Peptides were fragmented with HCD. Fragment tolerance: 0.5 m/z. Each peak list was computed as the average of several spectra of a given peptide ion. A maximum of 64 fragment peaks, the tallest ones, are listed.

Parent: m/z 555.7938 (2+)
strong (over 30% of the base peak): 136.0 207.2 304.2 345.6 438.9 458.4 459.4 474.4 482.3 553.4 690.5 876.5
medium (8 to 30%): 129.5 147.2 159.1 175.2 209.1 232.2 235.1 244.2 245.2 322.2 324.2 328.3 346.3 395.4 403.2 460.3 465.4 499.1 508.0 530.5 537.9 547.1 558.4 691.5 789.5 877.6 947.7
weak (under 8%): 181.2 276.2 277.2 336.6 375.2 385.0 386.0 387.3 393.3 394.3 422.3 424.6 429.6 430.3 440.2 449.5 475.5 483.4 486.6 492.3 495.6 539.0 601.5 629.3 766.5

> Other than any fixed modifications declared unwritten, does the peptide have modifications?
No modifications to list.

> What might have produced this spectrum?
YASVHAHLGR (confident, 99%)

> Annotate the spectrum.
175.2 y1
207.2 a2
232.2 y2
235.1 b2
277.2 y5^2
304.2 b3-H2O
322.2 b3
328.3 y3-NH3
345.6 y6^2
393.3 a4
395.4 y7^2
403.2 b4-H2O
438.9 y8^2
465.4 y9-H2O^2 or y4-NH3
474.4 y9^2
482.3 y4
483.4 y4 M+1
547.1 precursor-H2O^2
553.4 y5
558.4 b5
629.3 b6
690.5 y6
691.5 y6 M+1
766.5 b7
789.5 y7
876.5 y8
877.6 y8 M+1

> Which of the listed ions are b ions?
b2, b3, b5, b6 and b7.

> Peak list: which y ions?
y1, y2, y4, y5, y6, y7, y8 and y9.

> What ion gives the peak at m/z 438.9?
m/z 438.9 is assigned as y8^2, that is, the last 8 residues (SVHAHLGR), charge 2+.